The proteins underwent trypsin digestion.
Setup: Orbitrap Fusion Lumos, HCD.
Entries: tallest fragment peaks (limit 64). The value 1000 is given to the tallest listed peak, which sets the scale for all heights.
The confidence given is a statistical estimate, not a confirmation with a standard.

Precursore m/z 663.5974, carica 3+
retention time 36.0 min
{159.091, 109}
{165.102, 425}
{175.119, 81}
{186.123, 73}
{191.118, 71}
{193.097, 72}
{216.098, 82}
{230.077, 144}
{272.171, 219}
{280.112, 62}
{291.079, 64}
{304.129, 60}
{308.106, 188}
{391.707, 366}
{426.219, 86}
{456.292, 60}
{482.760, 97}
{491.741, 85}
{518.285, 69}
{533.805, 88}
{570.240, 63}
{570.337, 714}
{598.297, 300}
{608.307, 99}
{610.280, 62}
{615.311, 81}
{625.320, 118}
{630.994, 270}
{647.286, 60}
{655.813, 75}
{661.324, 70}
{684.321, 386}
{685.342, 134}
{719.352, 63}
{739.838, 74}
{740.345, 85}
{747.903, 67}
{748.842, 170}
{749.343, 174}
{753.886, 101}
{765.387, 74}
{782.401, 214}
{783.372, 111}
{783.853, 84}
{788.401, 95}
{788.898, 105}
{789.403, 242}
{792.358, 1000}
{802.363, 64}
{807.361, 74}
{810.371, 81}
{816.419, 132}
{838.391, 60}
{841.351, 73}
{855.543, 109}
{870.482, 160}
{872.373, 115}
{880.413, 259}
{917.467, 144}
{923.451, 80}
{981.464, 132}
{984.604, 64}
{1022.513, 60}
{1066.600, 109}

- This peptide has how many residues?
  16 residues in total.

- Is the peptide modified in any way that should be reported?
  Yes, it carries carbamidomethylation on C2, carbamidomethylation on C7, phosphorylation on S10 and carbamidomethylation on C14.

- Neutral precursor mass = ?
  The neutral mass is 1987.770 Da, from (m/z − 1.00728) × 3.

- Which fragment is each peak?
  y1 175.119; y2 272.171; a2 280.112; b2 308.106; y6++ 391.707; y7-H3PO4++ 426.219; y8-H3PO4++ 482.760; y9-H3PO4++ 518.285; y10-H3PO4++ 598.297; y10++ 647.286; y11-H3PO4++ 655.813; y12-H3PO4++ 684.321; y13-H3PO4++ 748.842; y13-H3PO4++ M+1 749.343; y6-NH3 765.387; y6 782.401; y14-H3PO4++ 792.358; y14++ 841.351; y15-H3PO4++ 872.373

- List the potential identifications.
  FC(+57.02)SEGDC(+57.02)AIS(+79.97)PPRC(+57.02)PR 0.99